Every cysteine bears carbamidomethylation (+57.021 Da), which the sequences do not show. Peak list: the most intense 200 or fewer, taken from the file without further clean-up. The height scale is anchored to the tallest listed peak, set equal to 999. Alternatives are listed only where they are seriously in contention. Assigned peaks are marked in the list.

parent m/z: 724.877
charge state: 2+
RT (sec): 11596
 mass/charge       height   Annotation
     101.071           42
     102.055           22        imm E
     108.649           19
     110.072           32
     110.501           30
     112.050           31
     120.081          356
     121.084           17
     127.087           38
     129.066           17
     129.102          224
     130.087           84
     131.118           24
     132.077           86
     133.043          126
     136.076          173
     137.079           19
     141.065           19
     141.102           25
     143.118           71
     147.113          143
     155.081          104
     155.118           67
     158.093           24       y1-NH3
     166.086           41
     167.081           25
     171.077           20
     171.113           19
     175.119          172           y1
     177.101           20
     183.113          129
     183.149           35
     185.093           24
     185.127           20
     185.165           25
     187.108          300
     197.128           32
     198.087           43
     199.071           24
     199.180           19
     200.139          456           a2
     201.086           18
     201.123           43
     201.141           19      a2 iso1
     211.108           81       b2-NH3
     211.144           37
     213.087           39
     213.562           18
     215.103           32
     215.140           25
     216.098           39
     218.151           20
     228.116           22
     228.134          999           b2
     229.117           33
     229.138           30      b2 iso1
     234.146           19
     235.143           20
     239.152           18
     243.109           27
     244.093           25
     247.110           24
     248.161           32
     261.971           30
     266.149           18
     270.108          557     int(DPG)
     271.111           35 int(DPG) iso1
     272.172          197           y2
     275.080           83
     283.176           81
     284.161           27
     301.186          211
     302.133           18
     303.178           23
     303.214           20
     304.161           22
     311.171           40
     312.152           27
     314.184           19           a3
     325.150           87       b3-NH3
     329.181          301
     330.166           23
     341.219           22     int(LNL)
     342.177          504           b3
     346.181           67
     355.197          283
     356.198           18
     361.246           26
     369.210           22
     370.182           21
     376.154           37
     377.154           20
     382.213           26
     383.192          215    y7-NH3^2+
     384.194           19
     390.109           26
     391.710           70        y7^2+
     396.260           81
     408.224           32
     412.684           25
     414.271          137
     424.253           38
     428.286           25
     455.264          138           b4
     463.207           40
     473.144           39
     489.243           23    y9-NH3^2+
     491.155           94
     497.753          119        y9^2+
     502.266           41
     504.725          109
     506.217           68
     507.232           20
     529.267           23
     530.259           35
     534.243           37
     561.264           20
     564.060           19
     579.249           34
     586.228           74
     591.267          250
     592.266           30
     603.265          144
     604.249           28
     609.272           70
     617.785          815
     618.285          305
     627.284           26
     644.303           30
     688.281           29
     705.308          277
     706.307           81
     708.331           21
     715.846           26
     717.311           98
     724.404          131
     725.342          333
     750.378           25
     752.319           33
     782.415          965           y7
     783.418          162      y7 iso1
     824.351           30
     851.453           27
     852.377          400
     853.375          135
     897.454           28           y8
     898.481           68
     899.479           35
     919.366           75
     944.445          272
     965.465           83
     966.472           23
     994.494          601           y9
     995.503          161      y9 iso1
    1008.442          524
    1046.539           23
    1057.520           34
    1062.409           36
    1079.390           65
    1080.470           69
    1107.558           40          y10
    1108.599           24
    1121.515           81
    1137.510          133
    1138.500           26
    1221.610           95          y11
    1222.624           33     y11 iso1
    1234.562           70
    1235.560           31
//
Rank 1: NLNLPDPGLNEPR
Match confidence: 99%
Chemical formula: C62H101N19O21 | Monoisotopic mass: 1447.7419 Da | Cleavages seen: 7 of 12 | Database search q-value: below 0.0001
Probable second peptide in the scan: DVPGDIFNGACQR, charge 2, m/z 724.83; its peaks: b2 215.103, y2 303.178, b3 312.152, y3 463.207, y4 534.243, y5 591.267, y6 705.308, y7 852.377, y8 965.465, y10 1137.510, y11 1234.562

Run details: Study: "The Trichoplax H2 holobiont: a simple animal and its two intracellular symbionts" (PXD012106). Sample organism: Trichoplax sp. H2. Experimental condition: material: whole animals. Enzyme used for proteolysis: trypsin. Instrument: Q Exactive (fragmentation by HCD).